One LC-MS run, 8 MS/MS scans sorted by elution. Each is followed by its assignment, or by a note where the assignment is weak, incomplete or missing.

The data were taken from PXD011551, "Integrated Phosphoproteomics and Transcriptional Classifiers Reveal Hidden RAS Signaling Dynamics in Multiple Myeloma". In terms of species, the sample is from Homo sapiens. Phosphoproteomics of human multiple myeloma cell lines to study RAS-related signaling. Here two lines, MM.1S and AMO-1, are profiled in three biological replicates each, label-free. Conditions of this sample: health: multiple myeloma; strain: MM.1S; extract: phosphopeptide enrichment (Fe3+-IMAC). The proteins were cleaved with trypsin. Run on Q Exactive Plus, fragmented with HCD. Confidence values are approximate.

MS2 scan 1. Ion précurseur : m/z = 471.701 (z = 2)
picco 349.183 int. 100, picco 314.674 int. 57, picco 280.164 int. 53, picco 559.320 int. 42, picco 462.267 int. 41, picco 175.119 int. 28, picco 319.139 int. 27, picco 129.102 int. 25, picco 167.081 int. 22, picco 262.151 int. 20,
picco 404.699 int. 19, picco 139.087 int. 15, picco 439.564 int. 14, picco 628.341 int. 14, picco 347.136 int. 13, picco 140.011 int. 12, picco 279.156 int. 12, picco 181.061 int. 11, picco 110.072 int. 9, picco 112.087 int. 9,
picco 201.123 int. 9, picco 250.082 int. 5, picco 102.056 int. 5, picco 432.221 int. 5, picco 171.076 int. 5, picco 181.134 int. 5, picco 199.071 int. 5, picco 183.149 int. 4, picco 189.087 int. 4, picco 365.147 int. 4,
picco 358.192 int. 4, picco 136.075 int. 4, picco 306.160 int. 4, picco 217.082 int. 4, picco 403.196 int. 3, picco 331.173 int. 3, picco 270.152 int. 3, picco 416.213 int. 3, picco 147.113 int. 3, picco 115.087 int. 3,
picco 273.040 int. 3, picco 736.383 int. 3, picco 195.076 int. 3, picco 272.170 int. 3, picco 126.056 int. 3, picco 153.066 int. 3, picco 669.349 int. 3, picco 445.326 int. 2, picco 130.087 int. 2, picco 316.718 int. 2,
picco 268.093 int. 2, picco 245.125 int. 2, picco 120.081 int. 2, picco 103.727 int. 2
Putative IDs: {"ESS(ph)PLSSR": "almost certain"}
Bond coverage: 6 of 7
Fragment annotation: 102.056 [a1], 112.087 [immonium R-NH3], 175.119 [y1], 189.087 [a2], 199.071 [b2-H2O], 201.123 [int(LS)], 217.082 [b2], 245.125 [y2-NH3], 262.151 [y2], 280.164 [y5++], 314.674 [y6-H3PO4++], 331.173 [y3-H2O], 349.183 [y3], 358.192 [y7-H3PO4++], 462.267 [y4], 559.320 [y5], 628.341 [y6-H3PO4]

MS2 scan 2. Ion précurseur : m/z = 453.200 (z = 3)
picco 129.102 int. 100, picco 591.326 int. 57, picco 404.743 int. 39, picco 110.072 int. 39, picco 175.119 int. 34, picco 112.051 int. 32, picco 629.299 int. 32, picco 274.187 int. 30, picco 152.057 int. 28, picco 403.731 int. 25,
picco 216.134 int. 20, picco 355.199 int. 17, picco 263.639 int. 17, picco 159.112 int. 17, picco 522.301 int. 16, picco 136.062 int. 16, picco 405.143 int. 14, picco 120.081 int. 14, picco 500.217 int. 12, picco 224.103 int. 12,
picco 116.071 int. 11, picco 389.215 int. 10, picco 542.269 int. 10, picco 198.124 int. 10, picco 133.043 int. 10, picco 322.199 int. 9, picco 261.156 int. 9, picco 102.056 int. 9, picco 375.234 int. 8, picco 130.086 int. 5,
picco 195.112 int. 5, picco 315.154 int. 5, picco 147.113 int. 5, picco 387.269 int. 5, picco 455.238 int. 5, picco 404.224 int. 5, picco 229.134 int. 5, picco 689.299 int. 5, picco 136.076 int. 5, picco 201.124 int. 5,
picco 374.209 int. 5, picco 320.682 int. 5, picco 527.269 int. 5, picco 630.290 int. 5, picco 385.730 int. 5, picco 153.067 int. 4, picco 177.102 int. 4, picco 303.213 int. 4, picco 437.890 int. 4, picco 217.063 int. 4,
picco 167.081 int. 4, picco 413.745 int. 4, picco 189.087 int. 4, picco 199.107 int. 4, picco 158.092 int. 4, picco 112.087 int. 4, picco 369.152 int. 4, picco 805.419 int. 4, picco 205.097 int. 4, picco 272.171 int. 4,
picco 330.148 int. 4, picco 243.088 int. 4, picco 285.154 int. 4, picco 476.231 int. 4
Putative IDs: {"STS(ph)M(ox)LISSGHNK": "more likely than not", "S(ph)TSM(ox)LISSGHNK": "less likely"}
Same sequence; the site is what is uncertain.
Fragment annotation, assuming the first: 110.072 [immonium H], 129.102 [y1-H2O], 130.086 [y1-NH3], 147.113 [y1], 189.087 [b2], 261.156 [y2], 315.154 [y6++], 405.143 [b4-H3PO4], 455.238 [y4], 542.269 [y5], 629.299 [y6]

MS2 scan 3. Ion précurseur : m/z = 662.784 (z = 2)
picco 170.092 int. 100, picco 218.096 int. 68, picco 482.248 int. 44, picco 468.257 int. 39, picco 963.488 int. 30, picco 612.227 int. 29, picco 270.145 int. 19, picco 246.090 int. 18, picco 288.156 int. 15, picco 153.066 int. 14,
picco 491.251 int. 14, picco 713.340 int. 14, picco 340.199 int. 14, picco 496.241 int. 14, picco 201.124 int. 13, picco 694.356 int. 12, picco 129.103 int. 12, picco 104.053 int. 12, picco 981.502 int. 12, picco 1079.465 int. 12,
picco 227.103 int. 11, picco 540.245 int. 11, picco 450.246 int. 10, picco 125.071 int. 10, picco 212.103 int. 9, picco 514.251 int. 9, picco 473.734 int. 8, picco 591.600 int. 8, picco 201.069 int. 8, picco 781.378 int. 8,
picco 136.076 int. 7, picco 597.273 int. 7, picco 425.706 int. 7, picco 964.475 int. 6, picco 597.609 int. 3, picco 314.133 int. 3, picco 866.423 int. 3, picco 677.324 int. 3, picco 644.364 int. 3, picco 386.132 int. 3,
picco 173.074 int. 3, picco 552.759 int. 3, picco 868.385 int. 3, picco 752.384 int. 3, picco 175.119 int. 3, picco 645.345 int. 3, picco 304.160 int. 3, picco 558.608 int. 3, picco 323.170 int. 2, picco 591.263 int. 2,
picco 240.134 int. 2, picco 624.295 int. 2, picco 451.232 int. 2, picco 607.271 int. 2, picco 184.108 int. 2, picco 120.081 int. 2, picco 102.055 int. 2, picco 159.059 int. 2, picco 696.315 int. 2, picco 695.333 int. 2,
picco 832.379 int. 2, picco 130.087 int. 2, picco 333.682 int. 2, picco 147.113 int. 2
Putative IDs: {"NMPNKQPESS(ph)L": "about even", "NMPNKQPES(ph)SL": "about even"}
Same sequence; the site is what is uncertain.
Fragment annotation, assuming the first: 102.055 [immonium E], 104.053 [immonium M], 201.124 [y2-H3PO4], 218.096 [a2], 246.090 [b2], 288.156 [y3-H3PO4], 314.133 [int(PES)], 340.199 [int(PNK)], 386.132 [y3], 468.257 [int(PNKQ)], 491.251 [y9-H3PO4++], 514.251 [y5-H3PO4], 540.245 [y9++], 612.227 [y5], 694.356 [int(PNKQPE)], 695.333 [b6-H2O], 696.315 [b6-NH3], 713.340 [b6], 868.385 [y7], 981.502 [y9-H3PO4]

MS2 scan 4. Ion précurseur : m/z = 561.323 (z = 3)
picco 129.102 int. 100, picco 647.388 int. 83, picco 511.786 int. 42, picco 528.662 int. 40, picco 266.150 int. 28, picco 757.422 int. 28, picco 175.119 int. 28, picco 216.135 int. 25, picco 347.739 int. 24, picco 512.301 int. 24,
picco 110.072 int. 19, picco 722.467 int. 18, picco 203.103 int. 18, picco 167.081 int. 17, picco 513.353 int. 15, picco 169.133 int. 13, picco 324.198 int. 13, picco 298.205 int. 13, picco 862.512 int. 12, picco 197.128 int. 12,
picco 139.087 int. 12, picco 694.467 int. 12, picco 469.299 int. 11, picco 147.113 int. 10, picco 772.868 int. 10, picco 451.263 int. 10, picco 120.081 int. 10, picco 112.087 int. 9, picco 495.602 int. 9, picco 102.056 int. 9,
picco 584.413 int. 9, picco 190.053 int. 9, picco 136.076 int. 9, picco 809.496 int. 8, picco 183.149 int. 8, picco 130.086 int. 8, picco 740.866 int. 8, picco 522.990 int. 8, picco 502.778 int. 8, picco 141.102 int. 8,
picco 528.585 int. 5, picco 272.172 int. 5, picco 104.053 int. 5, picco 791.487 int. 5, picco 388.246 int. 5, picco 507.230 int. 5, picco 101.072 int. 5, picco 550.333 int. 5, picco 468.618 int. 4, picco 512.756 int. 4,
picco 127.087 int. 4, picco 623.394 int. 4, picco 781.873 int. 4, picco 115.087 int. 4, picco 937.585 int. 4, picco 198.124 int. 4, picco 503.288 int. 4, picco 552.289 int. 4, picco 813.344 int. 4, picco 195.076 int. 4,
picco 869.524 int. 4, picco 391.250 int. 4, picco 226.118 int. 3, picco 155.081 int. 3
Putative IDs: {"GRKVS(ph)IVSKPVLYR": "almost certain"}
Bond coverage: 6 of 13
Fragment annotation: 112.087 [immonium R-NH3], 136.076 [immonium Y], 175.119 [y1], 324.198 [y5++], 388.246 [y6++], 451.263 [y3], 469.299 [b9-H3PO4++], 528.662 [precursor-H3PO4+++], 550.333 [y4], 623.394 [b6-H3PO4], 647.388 [y5], 722.467 [b7-H3PO4], 809.496 [b8-H3PO4], 862.512 [y7], 937.585 [b9-H3PO4]

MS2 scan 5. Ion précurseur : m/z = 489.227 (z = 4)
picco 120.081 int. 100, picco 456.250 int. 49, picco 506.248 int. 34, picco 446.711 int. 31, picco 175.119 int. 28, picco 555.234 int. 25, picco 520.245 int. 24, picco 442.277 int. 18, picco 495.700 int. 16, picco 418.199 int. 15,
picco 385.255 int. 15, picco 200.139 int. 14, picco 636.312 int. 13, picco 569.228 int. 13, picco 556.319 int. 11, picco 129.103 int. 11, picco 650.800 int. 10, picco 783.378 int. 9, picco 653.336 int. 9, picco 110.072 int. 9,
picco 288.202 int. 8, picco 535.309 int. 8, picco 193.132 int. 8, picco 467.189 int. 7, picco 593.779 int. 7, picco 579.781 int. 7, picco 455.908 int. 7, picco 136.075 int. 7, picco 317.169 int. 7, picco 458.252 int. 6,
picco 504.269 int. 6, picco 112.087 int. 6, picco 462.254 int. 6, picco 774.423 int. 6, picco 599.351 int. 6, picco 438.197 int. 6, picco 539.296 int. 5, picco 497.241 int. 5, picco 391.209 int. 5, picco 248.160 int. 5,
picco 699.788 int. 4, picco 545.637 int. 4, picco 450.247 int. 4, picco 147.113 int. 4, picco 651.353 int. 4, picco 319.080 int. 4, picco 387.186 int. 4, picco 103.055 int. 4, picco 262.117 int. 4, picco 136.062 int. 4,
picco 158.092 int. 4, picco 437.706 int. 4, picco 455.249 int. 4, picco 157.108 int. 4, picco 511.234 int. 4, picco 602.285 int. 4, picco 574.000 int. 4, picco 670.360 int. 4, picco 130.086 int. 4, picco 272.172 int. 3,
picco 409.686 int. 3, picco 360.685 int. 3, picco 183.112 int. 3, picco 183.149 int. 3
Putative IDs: {"RRHNS(ph)SDGFFNNGPLR": "more likely than not", "RRHNSS(ph)DGFFNNGPLR": "less likely"}
Same sequence; the site is what is uncertain.
Fragment annotation, assuming the first: 110.072 [immonium H], 112.087 [immonium R-NH3], 120.081 [immonium F], 157.108 [b2++], 158.092 [y1-NH3], 175.119 [y1], 193.132 [y3++], 262.117 [int(FN)], 288.202 [y2], 317.169 [b5-H3PO4++], 360.685 [b6-H3PO4++], 385.255 [y3], 418.199 [b7-H3PO4++], 442.277 [y4], 446.711 [b8-H3PO4++], 467.189 [b7++], 495.700 [b8++], 520.245 [b9-H3PO4++], 539.296 [y5-NH3], 556.319 [y5], 569.228 [b9++], 593.779 [b10-H3PO4++], 650.800 [b11-H3PO4++], 653.336 [y6-NH3], 670.360 [y6], 699.788 [b11++]

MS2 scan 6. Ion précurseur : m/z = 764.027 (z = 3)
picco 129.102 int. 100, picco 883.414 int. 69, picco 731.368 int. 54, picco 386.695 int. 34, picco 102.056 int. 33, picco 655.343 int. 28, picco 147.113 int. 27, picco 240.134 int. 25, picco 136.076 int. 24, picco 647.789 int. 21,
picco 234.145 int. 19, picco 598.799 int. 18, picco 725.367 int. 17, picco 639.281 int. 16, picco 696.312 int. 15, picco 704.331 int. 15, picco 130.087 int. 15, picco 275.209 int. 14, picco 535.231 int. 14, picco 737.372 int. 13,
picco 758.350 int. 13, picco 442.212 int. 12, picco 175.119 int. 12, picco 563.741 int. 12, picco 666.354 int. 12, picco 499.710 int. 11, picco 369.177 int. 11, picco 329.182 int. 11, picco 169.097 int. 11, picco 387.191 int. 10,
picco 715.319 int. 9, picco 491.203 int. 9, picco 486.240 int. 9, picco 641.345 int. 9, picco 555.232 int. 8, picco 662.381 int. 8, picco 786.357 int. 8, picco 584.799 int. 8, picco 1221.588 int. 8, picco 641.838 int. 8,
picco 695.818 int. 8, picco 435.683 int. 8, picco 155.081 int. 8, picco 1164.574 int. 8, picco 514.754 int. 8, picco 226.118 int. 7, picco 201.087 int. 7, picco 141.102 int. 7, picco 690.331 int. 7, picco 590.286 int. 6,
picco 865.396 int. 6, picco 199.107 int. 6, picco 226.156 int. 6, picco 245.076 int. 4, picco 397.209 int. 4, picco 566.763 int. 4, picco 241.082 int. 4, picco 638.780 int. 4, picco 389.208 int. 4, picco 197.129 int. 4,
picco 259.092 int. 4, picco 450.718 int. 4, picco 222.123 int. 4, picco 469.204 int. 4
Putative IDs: {"QRRFS(ph)DQAGPAIPTSNSYSK": "almost certain"}
Bond coverage: 10 of 19
Fragment annotation: 129.102 [y1-H2O], 130.087 [y1-NH3], 136.076 [immonium Y], 141.102 [int(PA-CO)], 147.113 [y1], 155.081 [int(GP)], 169.097 [int(PA)], 199.107 [y3++], 226.118 [int(AGP)], 234.145 [y2], 329.182 [b5-H3PO4++], 386.695 [b6-H3PO4++], 397.209 [y3], 435.683 [b6++], 442.212 [y8++], 450.718 [b7-H3PO4++], 486.240 [b8-H3PO4++], 491.203 [b7-NH3++], 499.710 [b7++], 514.754 [b9-H3PO4++], 535.231 [b8++], 555.232 [b9-NH3++], 563.741 [b9++], 598.799 [b11-H3PO4++], 638.780 [b11-H2O++], 639.281 [b11-NH3++], 647.789 [b11++], 655.343 [b12-H3PO4++], 695.818 [b12-NH3++], 704.331 [b12++], 731.368 [precursor-H3PO4+++], 758.350 [precursor-NH3+++], 786.357 [y7], 865.396 [y8-H2O], 883.414 [y8], 1164.574 [y11], 1221.588 [y12]

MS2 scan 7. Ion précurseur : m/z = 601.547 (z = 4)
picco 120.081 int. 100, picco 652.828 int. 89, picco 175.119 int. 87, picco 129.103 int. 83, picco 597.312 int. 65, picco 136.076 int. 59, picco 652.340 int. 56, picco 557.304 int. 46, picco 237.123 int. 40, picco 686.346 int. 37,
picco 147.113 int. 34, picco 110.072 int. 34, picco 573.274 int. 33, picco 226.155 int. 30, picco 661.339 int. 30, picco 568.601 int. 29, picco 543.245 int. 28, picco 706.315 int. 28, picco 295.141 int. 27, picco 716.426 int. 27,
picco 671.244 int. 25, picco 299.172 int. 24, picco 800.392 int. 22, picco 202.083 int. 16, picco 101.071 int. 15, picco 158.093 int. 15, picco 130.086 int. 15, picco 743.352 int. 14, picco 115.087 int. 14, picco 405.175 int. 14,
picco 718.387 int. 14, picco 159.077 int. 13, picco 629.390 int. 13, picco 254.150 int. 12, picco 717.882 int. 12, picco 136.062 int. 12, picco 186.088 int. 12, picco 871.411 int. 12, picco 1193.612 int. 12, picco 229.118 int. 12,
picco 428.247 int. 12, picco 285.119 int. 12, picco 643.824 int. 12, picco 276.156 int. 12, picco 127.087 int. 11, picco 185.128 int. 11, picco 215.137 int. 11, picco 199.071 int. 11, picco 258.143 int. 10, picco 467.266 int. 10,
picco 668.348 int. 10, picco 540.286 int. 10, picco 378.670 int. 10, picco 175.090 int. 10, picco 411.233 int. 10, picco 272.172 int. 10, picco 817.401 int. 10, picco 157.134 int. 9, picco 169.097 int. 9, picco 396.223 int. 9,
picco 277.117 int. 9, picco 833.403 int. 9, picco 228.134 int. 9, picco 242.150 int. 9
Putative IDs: {"T(ph)YSAPAINAIQGGSFESPKKEK": "more likely than not", "TYS(ph)APAINAIQGGSFESPKKEK": "less likely"}
Same sequence; the site is what is uncertain.
Fragment annotation, assuming the first: 101.071 [immonium Q], 120.081 [immonium F], 129.103 [y1-H2O], 130.086 [y1-NH3], 136.076 [immonium Y], 147.113 [y1], 157.134 [int(AI-CO)], 158.093 [int(NA-CO)], 159.077 [int(SA)], 169.097 [int(AP)], 185.128 [int(AI)], 186.088 [int(NA)], 202.083 [int(GGS)], 226.155 [int(PK)], 228.134 [int(IN)], 242.150 [int(IQ)], 258.143 [y2-H2O], 276.156 [y2], 277.117 [int(FE)], 299.172 [int(AIN)], 396.223 [int(PAIN)], 405.175 [b4-H3PO4], 540.286 [y9++], 573.274 [b6-H3PO4], 597.312 [y11++], 629.390 [y5], 652.340 [y12-H2O++], 652.828 [y12-NH3++], 661.339 [y12++], 671.244 [b6], 686.346 [b7-H3PO4], 716.426 [y6], 717.882 [y13++], 718.387 [y13++ isotope], 800.392 [b8-H3PO4], 1193.612 [y11]

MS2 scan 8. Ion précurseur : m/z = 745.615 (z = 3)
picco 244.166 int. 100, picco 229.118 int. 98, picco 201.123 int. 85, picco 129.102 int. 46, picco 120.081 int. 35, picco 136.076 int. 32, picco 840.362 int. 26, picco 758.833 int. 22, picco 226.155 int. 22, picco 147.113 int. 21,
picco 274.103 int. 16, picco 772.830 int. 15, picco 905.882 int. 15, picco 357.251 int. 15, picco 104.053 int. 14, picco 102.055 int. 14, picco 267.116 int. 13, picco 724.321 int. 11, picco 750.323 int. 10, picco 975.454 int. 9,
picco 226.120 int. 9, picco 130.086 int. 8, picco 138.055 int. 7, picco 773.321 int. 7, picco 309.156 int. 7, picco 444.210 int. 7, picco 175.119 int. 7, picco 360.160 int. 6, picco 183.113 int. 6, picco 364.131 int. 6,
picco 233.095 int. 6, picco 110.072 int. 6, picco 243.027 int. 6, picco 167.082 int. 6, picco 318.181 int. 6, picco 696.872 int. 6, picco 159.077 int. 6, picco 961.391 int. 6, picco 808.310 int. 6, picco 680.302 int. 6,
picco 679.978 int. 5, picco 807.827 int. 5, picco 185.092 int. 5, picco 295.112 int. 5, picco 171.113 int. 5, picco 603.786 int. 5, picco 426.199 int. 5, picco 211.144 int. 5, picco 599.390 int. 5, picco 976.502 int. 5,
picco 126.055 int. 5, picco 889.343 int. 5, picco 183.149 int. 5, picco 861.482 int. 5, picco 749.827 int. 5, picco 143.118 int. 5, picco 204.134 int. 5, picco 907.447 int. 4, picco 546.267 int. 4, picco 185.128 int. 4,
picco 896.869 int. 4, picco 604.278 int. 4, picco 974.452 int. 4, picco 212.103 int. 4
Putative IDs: {"VEMYS(ph)GS(ph)DDDDDFNKLPK": "highly likely"}
Bond coverage: 11 of 17
Fragment annotation: 102.055 [immonium E], 104.053 [immonium M], 120.081 [immonium F], 129.102 [y1-H2O], 130.086 [y1-NH3], 136.076 [immonium Y], 147.113 [y1], 183.149 [int(LP-CO)], 201.123 [a2], 211.144 [int(LP)], 226.155 [y2-H2O], 229.118 [b2], 244.166 [y2], 267.116 [int(MY-CO)], 295.112 [int(MY)], 357.251 [y3], 360.160 [b3], 546.267 [y9++], 599.390 [y5], 603.786 [y10++], 724.321 [y13-H3PO4++], 773.321 [y13++], 807.827 [y14-H3PO4++], 861.482 [y7], 889.343 [y15-H3PO4++], 976.502 [y8]